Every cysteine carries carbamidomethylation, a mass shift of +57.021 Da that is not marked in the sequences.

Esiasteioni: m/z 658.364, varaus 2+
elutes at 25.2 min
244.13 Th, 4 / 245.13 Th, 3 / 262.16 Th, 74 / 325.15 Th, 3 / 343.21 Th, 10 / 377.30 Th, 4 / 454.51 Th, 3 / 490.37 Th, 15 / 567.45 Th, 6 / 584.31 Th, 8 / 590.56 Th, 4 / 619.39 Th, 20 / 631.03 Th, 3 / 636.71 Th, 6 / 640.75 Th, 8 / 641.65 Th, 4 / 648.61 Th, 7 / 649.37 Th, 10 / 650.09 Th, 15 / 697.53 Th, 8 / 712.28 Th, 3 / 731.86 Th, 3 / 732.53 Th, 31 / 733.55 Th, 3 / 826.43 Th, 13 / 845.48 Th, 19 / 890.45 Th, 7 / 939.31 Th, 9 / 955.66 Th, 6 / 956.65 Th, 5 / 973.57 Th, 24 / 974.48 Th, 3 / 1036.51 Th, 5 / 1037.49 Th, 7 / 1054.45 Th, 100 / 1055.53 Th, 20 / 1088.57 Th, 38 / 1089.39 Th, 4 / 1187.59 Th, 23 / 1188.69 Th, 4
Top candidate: KVDQILELDSR
Certainty: 99%
Calculated monoisotopic mass: 1314.7143 Da | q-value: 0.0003 | Protein's organism: Acetobacterium wieringae
Fragment assignments: {"262.16": "y2", "377.30": "y3", "490.37": "y4", "619.39": "y5", "732.53": "y6", "845.48": "y7", "973.57": "y8", "1088.57": "y9", "1187.59": "y10", "343.21": "b3", "584.31": "b5", "697.53": "b6", "826.43": "b7", "939.31": "b8", "1054.45": "b9", "244.13": "y2-H2O", "955.66": "y8-H2O", "325.15": "b3-H2O", "567.45": "b5-NH3", "1036.51": "b9-H2O", "1037.49": "b9-NH3", "649.37": "p-H2O++", "733.55": "y6 M+1", "974.48": "y8 M+1", "1055.53": "b9 M+1", "1089.39": "y9 M+1", "1188.69": "y10 M+1"}

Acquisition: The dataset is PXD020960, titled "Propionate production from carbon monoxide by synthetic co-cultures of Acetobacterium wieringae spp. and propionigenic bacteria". Species listed for the study: Acetobacterium wieringae and Anaerotignum neopropionicum DSM 3847. The sample: strain: Acetobacterium wieringae strain JM + Anaerotignum neopropionicum DSM 3847; material: cell pellet; treatment: carbon monoxide with 20 mM acetate; medium: basal medium with 1 mM formate, 0.1 g/L yeast extract, 20 mM acetate, CO/N2/CO2 (50:30:20) headspace; time: day 4; extract: SDS lysate, in-gel trypsin digest; fraction: gel slice 1. The digesting enzyme was trypsin. Fragmentation by CID; spectra measured on LTQ Orbitrap. Fragments were measured at unit resolution, so match them within 0.5 m/z.